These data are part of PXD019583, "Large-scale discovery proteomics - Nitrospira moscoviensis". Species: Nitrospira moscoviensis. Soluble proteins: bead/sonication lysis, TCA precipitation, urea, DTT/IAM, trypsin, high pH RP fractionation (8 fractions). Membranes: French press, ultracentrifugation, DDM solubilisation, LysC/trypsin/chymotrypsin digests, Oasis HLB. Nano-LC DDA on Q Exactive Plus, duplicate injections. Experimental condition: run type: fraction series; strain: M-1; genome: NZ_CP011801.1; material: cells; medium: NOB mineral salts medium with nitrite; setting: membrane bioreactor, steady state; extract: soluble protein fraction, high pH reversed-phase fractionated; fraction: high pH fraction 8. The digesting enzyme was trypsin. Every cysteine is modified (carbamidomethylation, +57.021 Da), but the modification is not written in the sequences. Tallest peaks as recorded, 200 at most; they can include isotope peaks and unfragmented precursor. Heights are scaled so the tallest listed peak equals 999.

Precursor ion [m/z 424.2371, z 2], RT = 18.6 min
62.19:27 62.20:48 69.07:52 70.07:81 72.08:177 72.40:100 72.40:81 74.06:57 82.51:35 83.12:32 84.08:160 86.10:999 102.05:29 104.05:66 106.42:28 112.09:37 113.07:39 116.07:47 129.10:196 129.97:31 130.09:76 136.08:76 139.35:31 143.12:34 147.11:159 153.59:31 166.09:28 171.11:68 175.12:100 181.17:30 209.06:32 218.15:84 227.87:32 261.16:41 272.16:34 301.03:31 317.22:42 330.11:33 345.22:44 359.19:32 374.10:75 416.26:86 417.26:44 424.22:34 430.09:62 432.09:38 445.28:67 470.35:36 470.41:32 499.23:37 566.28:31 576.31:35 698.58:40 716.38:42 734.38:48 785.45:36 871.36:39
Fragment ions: 147.11 -> y1 +K; 218.15 -> y2 +A; 317.22 -> y3 +V; 445.28 -> y5 +AG; 734.38 -> y8 +GTM; 171.11 -> b2 +IG; 272.16 -> b3 +T; 129.10 -> y1-H2O; 130.09 -> y1-NH3; 143.12 -> a2; 72.08 -> immonium V; 74.06 -> immonium T; 84.08 -> immonium K-NH3; 86.10 -> immonium L/I; 104.05 -> immonium M
Ranking:
1. IGTMAGVAK (confident, 99%)
Mods: none
Chemical formula: C36H66N10O11S
Monoisotopic mass: 846.4633 Da
Error: -4.3 ppm
Matched intensity: 55%
Cleavages seen: 7 of 8
Order not shown by the fragments: A5-G6